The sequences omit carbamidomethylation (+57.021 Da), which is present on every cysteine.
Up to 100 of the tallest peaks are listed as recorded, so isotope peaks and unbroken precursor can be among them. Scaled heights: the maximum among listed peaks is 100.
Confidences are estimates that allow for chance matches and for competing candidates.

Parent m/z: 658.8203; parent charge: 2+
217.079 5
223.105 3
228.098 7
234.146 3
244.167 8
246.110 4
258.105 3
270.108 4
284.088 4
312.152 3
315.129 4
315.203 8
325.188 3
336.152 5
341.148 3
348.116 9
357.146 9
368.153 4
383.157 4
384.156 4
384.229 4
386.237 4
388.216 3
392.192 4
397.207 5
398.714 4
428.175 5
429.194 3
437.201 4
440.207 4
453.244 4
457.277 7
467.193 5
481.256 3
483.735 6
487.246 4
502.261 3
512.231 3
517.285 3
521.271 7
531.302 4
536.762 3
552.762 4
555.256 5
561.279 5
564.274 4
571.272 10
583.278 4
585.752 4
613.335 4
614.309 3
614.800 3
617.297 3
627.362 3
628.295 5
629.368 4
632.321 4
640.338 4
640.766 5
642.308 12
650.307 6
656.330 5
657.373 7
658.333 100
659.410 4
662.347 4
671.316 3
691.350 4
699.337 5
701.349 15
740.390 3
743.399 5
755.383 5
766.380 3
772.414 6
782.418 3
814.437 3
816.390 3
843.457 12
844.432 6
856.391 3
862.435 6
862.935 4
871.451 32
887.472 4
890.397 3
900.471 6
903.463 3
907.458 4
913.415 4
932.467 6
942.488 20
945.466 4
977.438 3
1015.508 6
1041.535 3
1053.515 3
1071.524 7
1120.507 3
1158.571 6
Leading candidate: SASEAGLDEAAAPK
Confidence in the match: near certain, 99%
Runners-up: nothing close
Calculated mass: 1315.6256 Da | Precursor error: +0.4 ppm | Intensity explained: 26% | Backbone bonds with an ion: 10 of 13 | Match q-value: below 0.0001 | Residues whose order the peaks leave open: S1-A2, D8-E9, P13-K14
Ion assignments:
y(9): 871.451
y(10): 942.488
y(7): 701.349
y(12)-NH3^2+: 571.272
b(4)-H2O: 357.146
y(3): 315.203
y(2): 244.167
b(3)-H2O: 228.098
y(11): 1071.524
y(5): 457.277
y(12): 1158.571
p-NH3^2+: 650.307
b(5)-H2O: 428.175
y(8)-H2O^2+: 398.714
b(3): 246.110
y(4): 386.237
y(8): 814.437
y(11)-H2O: 1053.515

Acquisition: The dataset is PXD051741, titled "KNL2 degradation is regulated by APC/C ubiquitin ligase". Sample from Arabidopsis thaliana. Recorded for this sample: extract: IgG bead affinity purification, in-gel tryptic digest. Protein digestion was performed with trypsin. The instrument was maXis.